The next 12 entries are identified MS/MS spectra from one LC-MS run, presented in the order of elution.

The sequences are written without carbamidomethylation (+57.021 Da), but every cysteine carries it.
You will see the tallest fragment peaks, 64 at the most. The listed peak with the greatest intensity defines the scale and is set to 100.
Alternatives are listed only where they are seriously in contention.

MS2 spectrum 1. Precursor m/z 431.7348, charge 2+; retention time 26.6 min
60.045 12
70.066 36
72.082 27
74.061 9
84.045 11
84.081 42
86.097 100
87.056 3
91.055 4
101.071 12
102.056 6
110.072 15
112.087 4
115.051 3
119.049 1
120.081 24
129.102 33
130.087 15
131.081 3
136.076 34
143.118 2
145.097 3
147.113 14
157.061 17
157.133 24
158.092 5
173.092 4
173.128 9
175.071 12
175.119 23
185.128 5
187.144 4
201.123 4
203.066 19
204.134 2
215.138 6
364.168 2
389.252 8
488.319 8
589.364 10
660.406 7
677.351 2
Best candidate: SDATVTLR
Conf.: 99%
Precursor mass error: -0.6 ppm | Bonds covered: 5 of 7 | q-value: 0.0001
Matched peaks: 60.045 a(1) | 72.082 V immonium | 74.061 T immonium | 86.097 L/I immonium | 112.087 R-NH3 immonium | 158.092 y(1)-NH3 | 175.071 a(2) | 175.119 y(1) | 203.066 b(2) | 389.252 y(3) | 488.319 y(4) | 589.364 y(5) | 660.406 y(6)

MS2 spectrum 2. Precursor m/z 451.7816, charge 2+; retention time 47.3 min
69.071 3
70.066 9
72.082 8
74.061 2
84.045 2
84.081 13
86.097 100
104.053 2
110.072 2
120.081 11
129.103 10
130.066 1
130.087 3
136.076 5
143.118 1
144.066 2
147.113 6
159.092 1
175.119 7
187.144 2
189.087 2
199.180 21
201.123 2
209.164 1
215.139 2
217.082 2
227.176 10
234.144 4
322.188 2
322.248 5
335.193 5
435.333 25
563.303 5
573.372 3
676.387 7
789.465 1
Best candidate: ILLLDTSK
Conf.: 99%
Precursor mass error: +0.2 ppm | Bonds covered: 6 of 7 | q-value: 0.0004
Matched peaks: 74.061 T immonium | 84.081 K-NH3 immonium | 86.097 L/I immonium | 129.103 y(1)-H2O | 130.087 y(1)-NH3 | 147.113 y(1) | 189.087 TS internal | 199.180 a(2) | 209.164 b(2)-H2O | 217.082 DT internal | 227.176 b(2) | 234.144 y(2) | 322.248 b(3)-H2O | 335.193 y(3) | 435.333 b(4)-H2O | 563.303 y(5) | 676.387 y(6) | 789.465 y(7)

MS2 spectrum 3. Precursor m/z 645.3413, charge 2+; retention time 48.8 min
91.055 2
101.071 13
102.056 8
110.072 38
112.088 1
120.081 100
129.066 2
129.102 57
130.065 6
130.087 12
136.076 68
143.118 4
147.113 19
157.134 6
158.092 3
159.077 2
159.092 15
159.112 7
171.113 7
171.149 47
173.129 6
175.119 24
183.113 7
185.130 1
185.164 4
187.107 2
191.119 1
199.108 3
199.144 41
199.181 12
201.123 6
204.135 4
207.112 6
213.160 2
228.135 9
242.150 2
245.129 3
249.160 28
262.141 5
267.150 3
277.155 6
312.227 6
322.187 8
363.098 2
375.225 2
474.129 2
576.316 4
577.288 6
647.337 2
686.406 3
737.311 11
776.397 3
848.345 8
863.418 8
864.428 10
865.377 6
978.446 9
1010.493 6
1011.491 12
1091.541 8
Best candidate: VVLLQCSDLDK
Conf.: 99%
Precursor mass error: -1.3 ppm | Bonds covered: 8 of 10 | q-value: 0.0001
Matched peaks: 101.071 Q immonium | 129.102 y(1)-H2O | 130.087 y(1)-NH3 | 147.113 y(1) | 171.149 a(2) | 199.144 b(2) | 262.141 y(2) | 312.227 b(3) | 363.098 CSD internal | 375.225 y(3) | 577.288 y(5) | 737.311 y(6) | 848.345 y(7)-NH3 | 865.377 y(7) | 978.446 y(8) | 1091.541 y(9)

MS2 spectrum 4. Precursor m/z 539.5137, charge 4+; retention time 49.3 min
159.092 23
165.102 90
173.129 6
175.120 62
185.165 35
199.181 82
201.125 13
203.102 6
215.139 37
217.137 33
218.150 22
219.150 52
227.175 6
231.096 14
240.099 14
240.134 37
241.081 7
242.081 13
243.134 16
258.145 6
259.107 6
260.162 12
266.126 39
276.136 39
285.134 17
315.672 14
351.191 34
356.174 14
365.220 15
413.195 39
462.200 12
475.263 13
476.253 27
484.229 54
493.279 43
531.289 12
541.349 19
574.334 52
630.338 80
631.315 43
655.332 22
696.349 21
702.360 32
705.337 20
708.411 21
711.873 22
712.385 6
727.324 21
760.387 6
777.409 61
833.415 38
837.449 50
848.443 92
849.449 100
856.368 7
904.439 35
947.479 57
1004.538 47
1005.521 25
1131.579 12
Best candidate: FQEQKTEEMGVAFHQFAK
Conf.: 90%
Precursor mass error: +2.4 ppm | Bonds covered: 8 of 17 | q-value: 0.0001
Matched peaks: 201.125 y(2)-NH3 | 218.150 y(2) | 259.107 b(2)-NH3 | 276.136 b(2) | 315.672 y(5)^2 | 356.174 AFH internal | 365.220 y(3) | 413.195 FHQ internal | 476.253 y(4)-NH3 | 493.279 y(4) | 630.338 y(5) | 760.387 y(6)-NH3 | 777.409 y(6) | 848.443 y(7) | 849.449 y(7)+i | 1004.538 y(9)

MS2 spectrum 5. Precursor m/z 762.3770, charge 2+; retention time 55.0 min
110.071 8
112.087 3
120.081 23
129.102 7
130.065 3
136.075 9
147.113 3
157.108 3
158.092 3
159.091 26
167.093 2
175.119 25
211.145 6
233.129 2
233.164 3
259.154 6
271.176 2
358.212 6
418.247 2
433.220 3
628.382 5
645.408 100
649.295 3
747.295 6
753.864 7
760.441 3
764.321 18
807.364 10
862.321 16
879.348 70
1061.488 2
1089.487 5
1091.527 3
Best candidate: RFESEDDPLFLR
Conf.: 99%
Precursor mass error: -1.4 ppm | Bonds covered: 6 of 11 | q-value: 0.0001
Matched peaks: 112.087 R-NH3 immonium | 120.081 F immonium | 157.108 y(1)-H2O | 158.092 y(1)-NH3 | 175.119 y(1) | 211.145 PL internal | 271.176 y(2)-NH3 | 358.212 PLF internal | 418.247 y(3)-NH3 | 433.220 b(3) | 628.382 y(5)-NH3 | 645.408 y(5) | 649.295 b(5) | 747.295 b(6)-NH3 | 753.864 precursor-NH3^2 | 760.441 y(6) | 764.321 b(6) | 862.321 b(7)-NH3 | 879.348 b(7) | 1061.488 a(9) | 1089.487 b(9) | 1091.527 y(9)

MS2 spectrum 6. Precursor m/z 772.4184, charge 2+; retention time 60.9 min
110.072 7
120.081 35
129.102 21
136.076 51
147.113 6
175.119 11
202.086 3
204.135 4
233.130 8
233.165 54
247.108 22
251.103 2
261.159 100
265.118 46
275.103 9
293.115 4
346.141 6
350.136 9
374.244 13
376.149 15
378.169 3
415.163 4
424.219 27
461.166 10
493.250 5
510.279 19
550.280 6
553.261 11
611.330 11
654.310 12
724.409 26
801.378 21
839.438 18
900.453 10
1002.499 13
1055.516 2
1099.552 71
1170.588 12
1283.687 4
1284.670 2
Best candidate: LFLAPYDLTPTHR
Conf.: 99%
Precursor mass error: +1.8 ppm | Bonds covered: 9 of 12 | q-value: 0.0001
Matched peaks: 110.072 H immonium | 120.081 F immonium | 136.076 Y immonium | 175.119 y(1) | 233.165 a(2) | 261.159 b(2) | 374.244 b(3) | 376.149 PYD internal | 493.250 y(4)-NH3 | 510.279 y(4) | 550.280 y(9)^2 | 611.330 y(5) | 724.409 y(6) | 839.438 y(7) | 1002.499 y(8) | 1099.552 y(9) | 1170.588 y(10)

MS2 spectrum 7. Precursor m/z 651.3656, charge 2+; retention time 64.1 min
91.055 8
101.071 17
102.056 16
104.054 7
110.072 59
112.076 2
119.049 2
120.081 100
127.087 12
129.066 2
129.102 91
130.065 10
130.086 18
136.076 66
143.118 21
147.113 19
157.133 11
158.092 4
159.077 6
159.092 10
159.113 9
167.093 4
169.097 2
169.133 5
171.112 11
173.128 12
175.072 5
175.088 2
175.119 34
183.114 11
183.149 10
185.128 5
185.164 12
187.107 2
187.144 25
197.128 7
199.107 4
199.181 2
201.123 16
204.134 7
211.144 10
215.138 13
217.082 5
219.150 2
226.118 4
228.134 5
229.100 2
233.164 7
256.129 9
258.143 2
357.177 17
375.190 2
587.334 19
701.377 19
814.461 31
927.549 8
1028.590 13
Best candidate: SSVTILNPLAMR
Conf.: 99%
Precursor mass error: -0.5 ppm | Bonds covered: 7 of 11 | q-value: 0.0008
Matched peaks: 104.054 M immonium | 158.092 y(1)-NH3 | 175.072 b(2) | 175.119 y(1) | 256.129 b(3)-H2O | 357.177 b(4)-H2O | 375.190 b(4) | 587.334 y(5) | 701.377 y(6) | 814.461 y(7) | 927.549 y(8) | 1028.590 y(9)

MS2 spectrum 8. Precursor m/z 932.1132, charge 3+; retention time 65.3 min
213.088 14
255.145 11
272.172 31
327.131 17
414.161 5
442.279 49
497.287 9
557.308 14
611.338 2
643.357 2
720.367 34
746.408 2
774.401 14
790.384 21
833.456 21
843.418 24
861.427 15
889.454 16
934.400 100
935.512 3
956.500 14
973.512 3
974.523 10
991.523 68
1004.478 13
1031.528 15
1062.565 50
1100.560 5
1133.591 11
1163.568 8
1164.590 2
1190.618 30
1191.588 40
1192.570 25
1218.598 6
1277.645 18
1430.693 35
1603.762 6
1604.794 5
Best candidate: IFVHGGYSIGCPDNSGAAGTLYDAVPR
Conf.: 99%
Precursor mass error: -0.1 ppm | Bonds covered: 17 of 26 | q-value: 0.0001
Matched peaks: 213.088 PD internal | 255.145 y(2)-NH3 | 272.172 y(2) | 327.131 PDN internal | 414.161 PDNS internal | 442.279 y(4) | 497.287 b(4) | 557.308 y(5) | 611.338 b(6) | 720.367 y(6) | 774.401 b(7) | 833.456 y(7) | 843.418 b(8)-H2O | 861.427 b(8) | 956.500 b(9)-H2O | 973.512 y(9)-H2O | 974.523 b(9) | 991.523 y(9) | 1031.528 b(10) | 1062.565 y(10) | 1133.591 y(11) | 1190.618 y(12) | 1277.645 y(13) | 1603.762 y(16)

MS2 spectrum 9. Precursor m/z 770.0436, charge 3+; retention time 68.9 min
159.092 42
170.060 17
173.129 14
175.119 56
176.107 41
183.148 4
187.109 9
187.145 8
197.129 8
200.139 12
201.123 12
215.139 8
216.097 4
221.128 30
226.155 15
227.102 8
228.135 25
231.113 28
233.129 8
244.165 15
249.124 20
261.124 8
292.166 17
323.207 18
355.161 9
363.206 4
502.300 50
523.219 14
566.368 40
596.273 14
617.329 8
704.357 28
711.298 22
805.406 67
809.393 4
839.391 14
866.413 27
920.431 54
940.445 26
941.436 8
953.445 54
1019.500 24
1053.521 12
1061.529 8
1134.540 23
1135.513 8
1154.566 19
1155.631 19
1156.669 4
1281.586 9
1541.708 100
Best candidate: FTVGAYKPYFDVDTSDVVER
Conf.: 99%
Precursor mass error: +1.3 ppm | Bonds covered: 12 of 19 | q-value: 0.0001
Matched peaks: 173.129 TV-CO internal | 175.119 y(1) | 201.123 TV internal | 221.128 a(2) | 226.155 KP internal | 228.135 VGA internal | 231.113 b(2)-H2O | 233.129 PY-CO internal | 249.124 b(2) | 261.124 PY internal | 292.166 YK internal | 363.206 AYK internal | 502.300 y(4) | 523.219 PYFD internal | 617.329 y(5) | 704.357 y(6) | 805.406 y(7) | 920.431 y(8) | 953.445 b(17)^2 | 1019.500 y(9) | 1134.540 y(10) | 1154.566 precursor^2 | 1281.586 y(11) | 1541.708 y(13)

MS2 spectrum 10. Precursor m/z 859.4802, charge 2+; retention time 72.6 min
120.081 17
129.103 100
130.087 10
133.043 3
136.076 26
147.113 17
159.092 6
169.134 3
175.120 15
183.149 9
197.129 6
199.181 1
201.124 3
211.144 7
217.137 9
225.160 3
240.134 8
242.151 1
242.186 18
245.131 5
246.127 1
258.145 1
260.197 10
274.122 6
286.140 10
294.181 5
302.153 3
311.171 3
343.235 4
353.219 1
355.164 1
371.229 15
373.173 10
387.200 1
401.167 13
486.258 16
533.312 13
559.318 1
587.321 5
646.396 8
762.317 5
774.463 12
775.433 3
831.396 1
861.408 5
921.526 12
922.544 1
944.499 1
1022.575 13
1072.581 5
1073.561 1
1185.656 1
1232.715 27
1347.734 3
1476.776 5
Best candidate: LKEDPLTFGALCILK
Conf.: 99%
Precursor mass error: -1.5 ppm | Bonds covered: 10 of 14 | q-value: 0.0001
Matched peaks: 120.081 F immonium | 129.103 y(1)-H2O | 130.087 y(1)-NH3 | 133.043 C(cam) immonium | 147.113 y(1) | 183.149 PL-CO internal | 211.144 PL internal | 225.160 b(2)-NH3 | 240.134 KE-H2O internal | 242.151 GAL internal | 242.186 b(2) | 246.127 LC-CO internal | 258.145 KE internal | 260.197 y(2) | 274.122 LC internal | 343.235 a(3) | 353.219 b(3)-H2O | 355.164 KED-H2O internal | 371.229 b(3) | 373.173 KED internal | 486.258 b(4) | 533.312 y(4) | 587.321 PLTFGA internal | 646.396 y(5) | 774.463 y(7) | 921.526 y(8) | 944.499 b(8) | 1022.575 y(9) | 1072.581 b(10) | 1185.656 b(11) | 1232.715 y(11) | 1347.734 y(12) | 1476.776 y(13)

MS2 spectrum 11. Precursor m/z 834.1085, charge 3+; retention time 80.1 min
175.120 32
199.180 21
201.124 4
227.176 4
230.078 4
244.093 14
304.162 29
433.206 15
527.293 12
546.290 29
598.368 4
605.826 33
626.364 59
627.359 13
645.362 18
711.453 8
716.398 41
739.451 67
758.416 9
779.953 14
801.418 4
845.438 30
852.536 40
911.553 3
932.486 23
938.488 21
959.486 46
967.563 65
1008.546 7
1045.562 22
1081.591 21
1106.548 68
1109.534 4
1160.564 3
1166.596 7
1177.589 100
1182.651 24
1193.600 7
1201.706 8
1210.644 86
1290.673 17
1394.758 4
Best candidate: RQELVLLDNEIAFNEAVIEER
Conf.: 99%
Precursor mass error: +2.7 ppm | Bonds covered: 17 of 20 | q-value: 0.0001
Matched peaks: 175.120 y(1) | 199.180 LL-CO internal | 227.176 LL internal | 230.078 DN internal | 244.093 NE internal | 304.162 y(2) | 433.206 y(3) | 527.293 b(4) | 546.290 y(4) | 598.368 a(5) | 605.826 b(10)^2 | 626.364 b(5) | 645.362 y(5) | 711.453 a(6) | 716.398 y(6) | 739.451 b(6) | 845.438 y(7) | 852.536 b(7) | 959.486 y(8) | 967.563 b(8) | 1081.591 b(9) | 1106.548 y(9) | 1160.564 y(10)-NH3 | 1177.589 y(10) | 1182.651 a(10) | 1210.644 b(10) | 1290.673 y(11) | 1394.758 b(12)

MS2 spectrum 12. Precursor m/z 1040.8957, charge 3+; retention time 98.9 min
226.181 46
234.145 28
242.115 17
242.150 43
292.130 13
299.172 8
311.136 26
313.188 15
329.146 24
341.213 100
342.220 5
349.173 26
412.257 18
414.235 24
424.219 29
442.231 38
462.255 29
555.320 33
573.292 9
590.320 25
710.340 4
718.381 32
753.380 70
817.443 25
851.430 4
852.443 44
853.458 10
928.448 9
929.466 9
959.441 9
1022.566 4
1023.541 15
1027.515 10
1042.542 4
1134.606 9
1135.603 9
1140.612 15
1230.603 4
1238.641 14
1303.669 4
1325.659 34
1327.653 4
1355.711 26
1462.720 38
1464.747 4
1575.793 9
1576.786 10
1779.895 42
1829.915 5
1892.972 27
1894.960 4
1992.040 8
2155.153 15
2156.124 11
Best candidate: VLQAPGSSIIYVLGFLHSSEAVVYQIDSK
Conf.: 99%
Precursor mass error: +3.5 ppm | Bonds covered: 17 of 28 | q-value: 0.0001
Matched peaks: 234.145 y(2) | 242.115 PGS internal | 242.150 LQ internal | 292.130 YQ internal | 313.188 LQA internal | 329.146 PGSS internal | 341.213 b(3) | 349.173 y(3) | 412.257 b(4) | 442.231 PGSSI internal | 462.255 y(4) | 573.292 y(5)-NH3 | 590.320 y(5) | 753.380 y(6) | 852.443 y(7) | 1022.566 y(9) | 1134.606 y(20)^2 | 1238.641 y(11) | 1325.659 y(12) | 1462.720 y(13) | 1575.793 y(14) | 1576.786 y(14)+i | 1779.895 y(16) | 1892.972 y(17) | 1992.040 y(18)

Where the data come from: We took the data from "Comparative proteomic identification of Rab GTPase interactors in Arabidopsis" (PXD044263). The sample material stems from Arabidopsis thaliana. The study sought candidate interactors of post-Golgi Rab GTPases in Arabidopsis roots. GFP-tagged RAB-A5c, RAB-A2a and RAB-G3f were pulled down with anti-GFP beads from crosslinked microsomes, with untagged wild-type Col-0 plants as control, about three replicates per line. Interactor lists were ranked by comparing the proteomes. Liquid-grown seedling roots treated with NAA; DTSSP crosslinking, microsome solubilisation in CHAPS, anti-GFP magnetic bead co-IP; short SDS-PAGE, in-gel trypsin digestion; C18 nanoLC 60 min gradient, Q Exactive HF, top-12 HCD. Experimental condition: strain: Col-0; material: roots; treatment: naphthyl acetic acid; dose: 5 µM; time: 3 days after treatment (17 days growth); medium: 0.3x Murashige and Skoog, 1% sucrose, liquid; extract: anti-GFP co-immunoprecipitation of crosslinked microsomes. The digestion used trypsin.